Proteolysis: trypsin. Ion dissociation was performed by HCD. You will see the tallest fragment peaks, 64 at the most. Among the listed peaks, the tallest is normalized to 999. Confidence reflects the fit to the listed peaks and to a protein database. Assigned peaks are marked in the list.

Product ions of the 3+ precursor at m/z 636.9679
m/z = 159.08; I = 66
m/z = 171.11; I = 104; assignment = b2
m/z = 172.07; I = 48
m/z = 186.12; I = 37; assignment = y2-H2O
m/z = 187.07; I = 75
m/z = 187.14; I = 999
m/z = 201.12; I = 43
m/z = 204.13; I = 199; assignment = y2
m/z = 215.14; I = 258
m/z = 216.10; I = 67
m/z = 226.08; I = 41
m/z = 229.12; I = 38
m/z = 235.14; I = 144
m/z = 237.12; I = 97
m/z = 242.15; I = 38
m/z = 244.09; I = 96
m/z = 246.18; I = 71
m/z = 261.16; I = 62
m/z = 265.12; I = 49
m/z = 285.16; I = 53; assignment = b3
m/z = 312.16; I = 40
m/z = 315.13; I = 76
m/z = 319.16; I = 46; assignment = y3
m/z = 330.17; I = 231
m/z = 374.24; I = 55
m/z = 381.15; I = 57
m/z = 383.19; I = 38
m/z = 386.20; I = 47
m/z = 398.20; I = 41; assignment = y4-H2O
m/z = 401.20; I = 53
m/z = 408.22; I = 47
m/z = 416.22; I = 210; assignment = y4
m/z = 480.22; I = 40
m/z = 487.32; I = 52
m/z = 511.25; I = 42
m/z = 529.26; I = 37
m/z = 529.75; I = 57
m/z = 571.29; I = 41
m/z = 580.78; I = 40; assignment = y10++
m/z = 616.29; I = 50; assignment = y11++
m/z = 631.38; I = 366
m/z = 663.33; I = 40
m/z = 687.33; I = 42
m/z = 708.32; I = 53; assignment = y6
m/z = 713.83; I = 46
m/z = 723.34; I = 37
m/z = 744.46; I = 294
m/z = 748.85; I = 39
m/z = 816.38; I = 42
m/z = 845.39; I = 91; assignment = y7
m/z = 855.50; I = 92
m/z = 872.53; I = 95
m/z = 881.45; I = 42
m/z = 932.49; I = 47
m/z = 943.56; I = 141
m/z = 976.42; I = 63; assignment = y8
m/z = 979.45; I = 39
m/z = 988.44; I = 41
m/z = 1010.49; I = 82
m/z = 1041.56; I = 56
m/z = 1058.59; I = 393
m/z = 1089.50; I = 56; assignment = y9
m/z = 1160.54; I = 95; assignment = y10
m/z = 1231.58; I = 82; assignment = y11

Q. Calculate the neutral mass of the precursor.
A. The value is 1907.882 Da, the product of (m/z − 1.00728) and 3.

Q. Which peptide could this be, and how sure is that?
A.
1) IGNETYAALMHYEPN[+0.9840]GK | 99%

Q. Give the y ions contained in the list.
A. y2, y3, y4, y6, y7, y8, y9, y10 and y11.

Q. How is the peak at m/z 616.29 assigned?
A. The peak at m/z 616.29 is y11++: the last 11 residues (AALMHYEPNGK), charge 2+.